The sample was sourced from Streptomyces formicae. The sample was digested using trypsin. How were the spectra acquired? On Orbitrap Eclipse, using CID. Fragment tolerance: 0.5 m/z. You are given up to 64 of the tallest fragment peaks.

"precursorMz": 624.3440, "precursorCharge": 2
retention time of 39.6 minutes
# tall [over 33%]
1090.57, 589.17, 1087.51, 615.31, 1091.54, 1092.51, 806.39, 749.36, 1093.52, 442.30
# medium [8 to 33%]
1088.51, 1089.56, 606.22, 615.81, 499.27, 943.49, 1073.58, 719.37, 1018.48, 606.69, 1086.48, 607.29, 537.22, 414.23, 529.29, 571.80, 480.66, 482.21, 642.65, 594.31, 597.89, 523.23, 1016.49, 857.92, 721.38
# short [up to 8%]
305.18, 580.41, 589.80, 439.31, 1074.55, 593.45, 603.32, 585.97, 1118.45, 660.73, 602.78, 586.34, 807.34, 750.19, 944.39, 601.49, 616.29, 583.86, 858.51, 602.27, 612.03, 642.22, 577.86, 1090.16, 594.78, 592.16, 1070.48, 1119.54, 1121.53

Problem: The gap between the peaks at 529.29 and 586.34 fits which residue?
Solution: The difference is 57.05, which corresponds to glycine (G), residue mass 57.02.

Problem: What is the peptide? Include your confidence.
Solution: [TMTpro]-HSGYPGGLR (confident, 99%)

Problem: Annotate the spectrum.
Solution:
* 414.23 = a1
* 442.30 = b1
* 482.21 = y5-NH3
* 499.27 = y5
* 529.29 = b2
* 586.34 = b3
* 615.31 = parent-H2O++
* 719.37 = y7
* 721.38 = a4
* 749.36 = b4
* 750.19 = b4 M+1
* 806.39 = y8
* 807.34 = y8 M+1
* 1073.58 = b8
* 1074.55 = b8 M+1

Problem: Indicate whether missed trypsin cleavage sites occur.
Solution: It has none.

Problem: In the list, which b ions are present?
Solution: b1, b2, b3, b4 and b8.

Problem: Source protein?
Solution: Large ribosomal subunit protein uL13 (rplM, A0A291QEI3), residues 77 to 85.